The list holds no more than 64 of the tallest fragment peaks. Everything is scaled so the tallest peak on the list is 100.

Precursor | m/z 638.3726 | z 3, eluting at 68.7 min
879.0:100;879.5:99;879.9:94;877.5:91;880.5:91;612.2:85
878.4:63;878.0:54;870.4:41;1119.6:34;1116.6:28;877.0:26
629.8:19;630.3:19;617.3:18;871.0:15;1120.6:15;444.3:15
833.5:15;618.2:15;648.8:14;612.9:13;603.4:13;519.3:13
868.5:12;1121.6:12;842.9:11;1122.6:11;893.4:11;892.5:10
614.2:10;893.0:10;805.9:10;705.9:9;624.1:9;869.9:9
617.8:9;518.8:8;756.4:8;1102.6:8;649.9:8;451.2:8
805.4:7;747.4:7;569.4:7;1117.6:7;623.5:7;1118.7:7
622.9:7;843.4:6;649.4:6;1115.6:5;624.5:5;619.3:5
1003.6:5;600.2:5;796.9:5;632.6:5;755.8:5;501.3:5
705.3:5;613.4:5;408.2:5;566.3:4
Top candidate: (tmtpro)-GK(tmtpro)LEMELTVER
Match probability: 95%
Theoretical neutral mass: 1912.0949 Da; Error: +0.6 ppm; Protein's organism: Streptomyces formicae
Assignments: 518.8 = b4^2+ | 617.3 = y5 | 648.8 = b6^2+ | 705.9 = b7^2+ | 756.4 = b8^2+ | 805.9 = b9^2+ | 870.4 = b10^2+ | 877.5 = y7 | 879.5 = a3 | 1119.6 = y9 | 1120.6 = y9 iso1

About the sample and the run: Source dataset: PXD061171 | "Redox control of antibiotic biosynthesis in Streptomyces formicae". This one is from Streptomyces formicae. Recorded for this sample: material: whole-cell biomass; medium: SFM agar; time: 5 days growth. Enzyme used for proteolysis: trypsin. Instrument and fragmentation method: Orbitrap Eclipse, CID. The fragment scans are low resolution (about ±0.5 m/z).